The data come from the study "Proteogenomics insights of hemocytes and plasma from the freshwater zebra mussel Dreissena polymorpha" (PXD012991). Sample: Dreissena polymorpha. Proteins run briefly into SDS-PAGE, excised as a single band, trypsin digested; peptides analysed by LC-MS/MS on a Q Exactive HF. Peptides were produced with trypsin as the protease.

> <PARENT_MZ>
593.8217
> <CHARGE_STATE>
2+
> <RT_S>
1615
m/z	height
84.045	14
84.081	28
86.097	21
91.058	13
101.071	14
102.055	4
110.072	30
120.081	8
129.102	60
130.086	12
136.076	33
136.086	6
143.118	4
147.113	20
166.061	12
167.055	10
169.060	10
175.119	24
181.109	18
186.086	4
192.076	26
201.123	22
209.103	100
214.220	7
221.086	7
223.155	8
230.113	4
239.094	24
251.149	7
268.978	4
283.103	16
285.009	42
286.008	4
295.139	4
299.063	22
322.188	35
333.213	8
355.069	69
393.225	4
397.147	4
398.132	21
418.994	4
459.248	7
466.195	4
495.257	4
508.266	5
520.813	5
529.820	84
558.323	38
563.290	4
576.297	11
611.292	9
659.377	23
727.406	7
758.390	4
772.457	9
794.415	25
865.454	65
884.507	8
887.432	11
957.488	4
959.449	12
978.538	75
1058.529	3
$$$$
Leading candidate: AHLASQYIQR
Certainty: high, 90%
Mods: none
Formula: C52H83N17O15
Error: +2.9 ppm
Precursor neutral mass: 1185.629 Da
Fragment annotation: Imm-Q-NH3 at 84.045; Imm-L/I at 86.097; Imm-Q at 101.071; Imm-H at 110.072; Imm-Y at 136.076; y1 at 175.119; a2 at 181.109; b2 at 209.103; b3 at 322.188; b4 at 393.225; y6 at 794.415; y7 at 865.454; y8 at 978.538
Probable second peptide in the scan: QGNDITPQSVK (2+), giving y1 at 147.113; b2 at 186.086; y3 at 333.213; y5 at 558.323; y6 at 659.377; y7 at 772.457